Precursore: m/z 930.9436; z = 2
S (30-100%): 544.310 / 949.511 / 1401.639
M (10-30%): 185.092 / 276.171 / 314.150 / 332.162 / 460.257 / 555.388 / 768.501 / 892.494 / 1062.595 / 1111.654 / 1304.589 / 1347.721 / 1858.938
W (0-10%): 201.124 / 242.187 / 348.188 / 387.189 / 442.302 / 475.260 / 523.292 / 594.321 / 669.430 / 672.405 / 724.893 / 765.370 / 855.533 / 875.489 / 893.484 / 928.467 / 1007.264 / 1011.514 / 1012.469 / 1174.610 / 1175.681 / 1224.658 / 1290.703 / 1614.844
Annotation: y5 = 523.292 | y6 = 594.321 | y10 = 1012.469 | y12 = 1304.589 | y13 = 1401.639 | y14^2 = 765.370 | b2 = 185.092 | b3 = 332.162 | b4 = 460.257 | b3-H2O = 314.150
Proposed peptide: PSFKPYETDAMAGGYVK [0.90]
Molecular formula: C85H125N19O26S
Monoisotopic mass: 1859.8764 Da
Bond coverage: 7 of 16
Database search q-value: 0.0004
Residues the ladder does not order: P1-S2, Y6-E7, T8-M11, G13-K17

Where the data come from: The sample was obtained from Saccharomyces cerevisiae. The sample: material: affinity pull-down eluate. Protease: trypsin. Instrument = Orbitrap Fusion Lumos. Charge deconvolution was applied to those fragments whose charge was readable.